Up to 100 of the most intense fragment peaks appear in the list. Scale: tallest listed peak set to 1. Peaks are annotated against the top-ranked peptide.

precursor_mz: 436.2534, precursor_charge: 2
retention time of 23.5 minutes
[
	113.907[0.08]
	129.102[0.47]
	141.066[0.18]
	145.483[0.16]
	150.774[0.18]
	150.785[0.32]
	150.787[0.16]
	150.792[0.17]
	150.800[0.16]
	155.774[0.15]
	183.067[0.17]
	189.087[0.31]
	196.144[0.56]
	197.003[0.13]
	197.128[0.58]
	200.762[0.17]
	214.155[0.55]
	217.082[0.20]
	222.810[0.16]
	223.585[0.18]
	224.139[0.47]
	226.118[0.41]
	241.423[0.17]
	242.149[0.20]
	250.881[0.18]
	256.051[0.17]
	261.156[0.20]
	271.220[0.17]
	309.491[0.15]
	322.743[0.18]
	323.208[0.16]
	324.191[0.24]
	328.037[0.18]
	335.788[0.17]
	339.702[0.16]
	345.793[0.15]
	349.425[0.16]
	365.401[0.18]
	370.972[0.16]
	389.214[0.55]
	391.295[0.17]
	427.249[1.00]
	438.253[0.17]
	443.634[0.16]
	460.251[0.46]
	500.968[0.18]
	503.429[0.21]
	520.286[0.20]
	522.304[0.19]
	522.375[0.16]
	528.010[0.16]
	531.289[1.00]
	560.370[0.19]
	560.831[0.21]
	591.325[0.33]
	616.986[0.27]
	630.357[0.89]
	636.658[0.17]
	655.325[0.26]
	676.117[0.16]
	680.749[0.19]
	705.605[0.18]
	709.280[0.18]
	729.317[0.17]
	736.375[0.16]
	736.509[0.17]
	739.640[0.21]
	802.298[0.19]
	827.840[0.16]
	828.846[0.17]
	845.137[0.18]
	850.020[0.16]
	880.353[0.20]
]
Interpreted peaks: 261.16 -> y2+ +NK, 389.21 -> y4+ +GA, 460.25 -> y5+ +A, 531.29 -> y6+ +A, 630.36 -> y7+ +V, 242.15 -> b2+ +QL, 129.10 -> y1-H2O+, 224.14 -> b2-H2O+, 323.21 -> b3-H2O+, 324.19 -> b3-NH3+, 522.30 -> b6-H2O+, 214.16 -> a2+, 427.25 -> precursor-H2O++
Call: QLVAAGANK (prob. 99%)
Modifications: none | Monoisotopic mass: 870.4923 Da | Precursor error: -0.1 ppm | Intensity explained: 35% | Residues whose order the peaks leave open: Q1-L2, G6-A7, N8-K9

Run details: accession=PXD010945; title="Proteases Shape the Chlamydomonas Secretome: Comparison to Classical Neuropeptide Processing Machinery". Organism of origin: Chlamydomonas reinhardtii. Experimental condition: material: soluble secretome of mating gametes; extract: SDS-PAGE gel slice, tryptic digest. The proteins had been digested by trypsin. The mass spectrometer used for acquisition was Orbitrap Fusion.